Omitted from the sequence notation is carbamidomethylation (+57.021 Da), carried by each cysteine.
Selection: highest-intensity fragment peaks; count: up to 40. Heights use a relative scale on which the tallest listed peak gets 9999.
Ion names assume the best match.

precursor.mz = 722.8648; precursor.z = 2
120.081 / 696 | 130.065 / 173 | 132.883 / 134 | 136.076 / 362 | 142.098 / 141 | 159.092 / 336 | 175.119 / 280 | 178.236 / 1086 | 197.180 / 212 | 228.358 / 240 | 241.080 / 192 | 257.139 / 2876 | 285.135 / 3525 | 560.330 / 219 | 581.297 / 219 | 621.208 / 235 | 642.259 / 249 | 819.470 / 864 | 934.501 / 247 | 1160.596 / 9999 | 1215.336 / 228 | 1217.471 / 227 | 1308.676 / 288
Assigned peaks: Imm-F at 120.081 | y1 at 175.119 | a2 at 257.139 | b2 at 285.135 | y7 at 819.470 | y8 at 934.501 | y10 at 1160.596
Ranked matches:
* HFPEDAELLFAR (90%)
PTMs: none; Theoretical neutral mass: 1443.7147 Da; Precursor error: +0.3 ppm; Cleavages seen: 4 of 11; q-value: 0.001; From protein: CLIP-associating protein isoform X1 (LOC113500354, A0A7E5W8E6); Order not fixed by the main ion series: H1-F2, P3-E4, A6-A11

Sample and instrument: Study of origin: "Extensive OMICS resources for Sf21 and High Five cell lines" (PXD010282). The study covers Spodoptera frugiperda and Trichoplusia ni. Sample conditions: strain: High Five; material: cells; extract: tryptic peptides, high pH reversed-phase prefractionated; method: MaxQuant Andromeda peak list, HCD FTMS. The protease here was trypsin. Note that fragments of known charge are reported as if singly charged.